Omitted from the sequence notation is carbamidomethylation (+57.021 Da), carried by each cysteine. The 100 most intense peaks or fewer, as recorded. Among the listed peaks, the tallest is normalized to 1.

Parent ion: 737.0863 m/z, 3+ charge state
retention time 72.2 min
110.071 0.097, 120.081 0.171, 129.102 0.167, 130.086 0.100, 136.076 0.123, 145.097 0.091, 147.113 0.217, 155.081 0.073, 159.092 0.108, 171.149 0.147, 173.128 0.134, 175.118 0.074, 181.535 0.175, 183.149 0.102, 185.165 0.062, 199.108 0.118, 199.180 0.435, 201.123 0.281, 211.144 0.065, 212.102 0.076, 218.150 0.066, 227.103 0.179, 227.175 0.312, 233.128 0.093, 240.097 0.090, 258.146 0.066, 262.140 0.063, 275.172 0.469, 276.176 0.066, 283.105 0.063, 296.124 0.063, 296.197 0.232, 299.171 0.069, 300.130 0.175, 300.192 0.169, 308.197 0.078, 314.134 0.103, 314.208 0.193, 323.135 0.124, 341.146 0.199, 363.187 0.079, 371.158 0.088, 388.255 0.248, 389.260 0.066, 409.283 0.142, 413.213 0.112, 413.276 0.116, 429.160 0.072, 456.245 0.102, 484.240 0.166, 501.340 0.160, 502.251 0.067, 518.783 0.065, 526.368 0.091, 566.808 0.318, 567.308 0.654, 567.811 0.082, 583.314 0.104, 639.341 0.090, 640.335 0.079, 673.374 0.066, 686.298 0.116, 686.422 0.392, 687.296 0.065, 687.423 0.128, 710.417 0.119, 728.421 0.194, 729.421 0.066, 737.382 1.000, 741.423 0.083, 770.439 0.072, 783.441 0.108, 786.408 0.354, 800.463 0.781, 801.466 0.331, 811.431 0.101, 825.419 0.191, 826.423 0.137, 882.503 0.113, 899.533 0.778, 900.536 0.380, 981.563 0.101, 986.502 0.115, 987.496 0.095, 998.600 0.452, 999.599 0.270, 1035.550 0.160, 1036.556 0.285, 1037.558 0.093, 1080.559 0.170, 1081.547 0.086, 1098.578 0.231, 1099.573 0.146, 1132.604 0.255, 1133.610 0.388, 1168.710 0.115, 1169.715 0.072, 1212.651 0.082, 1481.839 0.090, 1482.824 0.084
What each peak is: y1-18 129.102; y1-17 130.086; y1 147.113; internal PE-28 199.108; a2 199.180; y2-17 201.123; y2 218.150; internal PE 227.103; b2 227.175; y3-17 258.146; y3 275.172; y3 M+1 276.176; internal PES-18 296.124; b3-18 296.197; internal GQL 299.171; internal NGQ 300.130; internal SLV 300.192; internal PES 314.134; b3 314.208; internal PESG 371.158; y4 388.255; y4 M+1 389.260; b4-18 409.283; internal NGQL 413.213; internal LSLV 413.276; internal SDPE 429.160; internal PESGI 484.240; y5 501.340; internal PESGIV 583.314; y7 686.422; y7 M+1 687.423; b7 728.421; b7 M+1 729.421; y15^2 741.423; y8-17 783.441; y8 800.463; y8 M+1 801.466; y9-17 882.503; y9 899.533; y9 M+1 900.536; y10 998.600; y10 M+1 999.599; b11-18 1080.559; b11 1098.578; b11 M+1 1099.573; y12 1168.710; y12 M+1 1169.715; y15 1481.839
Peptide: ILSLVSDPESGIVVNGQLIGAK
Reliability: 0.99
Not ruled out: none in contention
Monoisotopic mass: 2208.2365 Da | Precursor mass error: +0.2 ppm | Backbone bonds with an ion: 14 of 21 | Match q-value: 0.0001 | Protein match: Inter-alpha-trypsin inhibitor heavy chain H2 (Itih2, Q61703) | Position in protein: 727-748 | Organism: Mus musculus | Precursor neutral mass: 2208.237 Da

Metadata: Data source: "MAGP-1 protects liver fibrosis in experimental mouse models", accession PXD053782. The sample material stems from Mus musculus. Conditions of this sample: material: liver extracellular matrix scaffold; genotype: wild type (Mfap2+/+ littermate); treatment: carbon tetrachloride (CCl4) injection; time: 8 weeks of CCl4; extract: decellularized insoluble matrix, in-solution digest. For digestion, trypsin was used. Instrument: LTQ Orbitrap Elite, HCD.